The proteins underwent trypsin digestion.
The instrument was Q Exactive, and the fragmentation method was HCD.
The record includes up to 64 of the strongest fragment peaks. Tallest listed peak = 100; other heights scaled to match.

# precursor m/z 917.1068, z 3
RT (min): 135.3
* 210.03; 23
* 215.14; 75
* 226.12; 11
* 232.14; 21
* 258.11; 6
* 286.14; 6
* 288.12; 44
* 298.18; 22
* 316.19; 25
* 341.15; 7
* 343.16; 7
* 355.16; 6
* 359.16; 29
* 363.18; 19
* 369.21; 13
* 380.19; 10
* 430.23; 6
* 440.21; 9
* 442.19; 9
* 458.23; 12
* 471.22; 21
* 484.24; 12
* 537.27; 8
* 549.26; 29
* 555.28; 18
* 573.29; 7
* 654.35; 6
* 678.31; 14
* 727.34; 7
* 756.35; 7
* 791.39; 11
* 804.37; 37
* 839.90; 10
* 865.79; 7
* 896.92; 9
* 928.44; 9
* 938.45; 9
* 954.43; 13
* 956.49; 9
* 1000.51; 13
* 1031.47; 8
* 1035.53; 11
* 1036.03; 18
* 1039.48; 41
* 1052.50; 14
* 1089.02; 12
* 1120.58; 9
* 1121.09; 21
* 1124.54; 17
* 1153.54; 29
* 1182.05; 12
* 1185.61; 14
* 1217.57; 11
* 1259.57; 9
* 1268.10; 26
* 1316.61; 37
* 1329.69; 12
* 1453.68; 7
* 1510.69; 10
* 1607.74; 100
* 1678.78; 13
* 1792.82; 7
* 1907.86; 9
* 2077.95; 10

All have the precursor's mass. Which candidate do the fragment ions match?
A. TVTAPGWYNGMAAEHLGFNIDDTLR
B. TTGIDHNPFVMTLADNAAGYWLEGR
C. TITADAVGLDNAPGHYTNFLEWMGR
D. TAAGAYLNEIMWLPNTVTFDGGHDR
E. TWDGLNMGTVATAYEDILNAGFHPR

C; TITADAVGLDNAPGHYTNFLEWMGR.

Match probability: 99%
Assignments:
ion	m/z
y2 +GR	232.14
y3 +M	363.18
y4 +W	549.26
y5 +E	678.31
y6 +L	791.39
y7 +F	938.45
y8 +N	1052.50
y9 +T	1153.54
y10 +Y	1316.61
y11 +H	1453.68
y11++	727.34
y12 +G	1510.69
y13 +P	1607.74
y13++	804.37
y14 +A	1678.78
y14++	839.90
y15 +N	1792.82
y15++	896.92
y16 +D	1907.86
y16++	954.43
y18 +GL	2077.95
y18++	1039.48
y19++ +V	1089.02
y20++ +A	1124.54
y21++ +D	1182.05
y22++ +A	1217.57
y23++ +T	1268.10
b2 +TI	215.14
b3 +T	316.19
b6 +ADA	573.29
b23++	1259.57
b3-H2O	298.18
b4-H2O	369.21
b5-H2O	484.24
b6-H2O	555.28
b7-H2O	654.35
APG internal	226.12
ADA internal	258.11
DAV internal	286.14
TAD internal	288.12
LDN internal	343.16
TADA internal	359.16